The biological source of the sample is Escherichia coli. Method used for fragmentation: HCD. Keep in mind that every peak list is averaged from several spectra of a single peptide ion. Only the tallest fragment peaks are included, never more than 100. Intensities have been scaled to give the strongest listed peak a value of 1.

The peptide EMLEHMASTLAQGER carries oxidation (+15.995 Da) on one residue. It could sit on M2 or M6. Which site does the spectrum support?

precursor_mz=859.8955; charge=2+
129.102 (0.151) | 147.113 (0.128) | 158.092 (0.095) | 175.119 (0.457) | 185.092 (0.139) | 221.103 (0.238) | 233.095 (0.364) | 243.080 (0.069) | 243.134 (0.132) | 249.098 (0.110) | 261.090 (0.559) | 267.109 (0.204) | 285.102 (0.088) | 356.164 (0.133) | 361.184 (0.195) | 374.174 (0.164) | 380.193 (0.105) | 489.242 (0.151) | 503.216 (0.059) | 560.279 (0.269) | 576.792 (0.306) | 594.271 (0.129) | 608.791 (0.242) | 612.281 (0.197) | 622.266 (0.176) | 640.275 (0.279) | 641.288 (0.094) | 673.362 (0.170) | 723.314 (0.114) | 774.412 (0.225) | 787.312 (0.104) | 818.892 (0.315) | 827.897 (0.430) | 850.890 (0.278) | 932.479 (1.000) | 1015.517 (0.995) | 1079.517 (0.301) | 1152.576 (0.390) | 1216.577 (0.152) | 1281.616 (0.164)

Modification site M6, peptide EMLEHM[Oxidation]ASTLAQGER. It is M6, and not M2, that fits b2+ at 261.090, b5+ at 640.275 and y10+ at 1079.517.

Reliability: very high
Assignments:
- 932.48: y9+
- 1015.52: y10-CH4SO+
- 261.09: b2+
- 175.12: y1+
- 827.90: precursor-CH4SO++
- 1152.58: y11-CH4SO+
- 233.10: a2+
- 576.79: y11-CH4SO++
- 1079.52: y10+
- 640.28: b5+
- 850.89: precursor-H2O++
- 560.28: y5+
- 608.79: y11++
- 774.41: y7+
- 267.11: internal-EH
- 612.28: a5+
- 361.18: y3+
- 622.27: b5-H2O+
- 673.36: y6+
- 1281.62: y12-CH4SO+
- 374.17: b3+
- 1216.58: y11+
- 489.24: y4+
- 356.16: b3-H2O+
- 243.13: internal-LE
- 723.31: b6-CH4SO+
- 249.10: internal-EH-H2O
- 380.19: internal-LEH
- 787.31: b6+
- 158.09: y1-NH3+
- 641.29: b5+ isotope
- 285.10: internal-HM[Oxidation]
- 243.08: b2-H2O+
- 503.22: b4+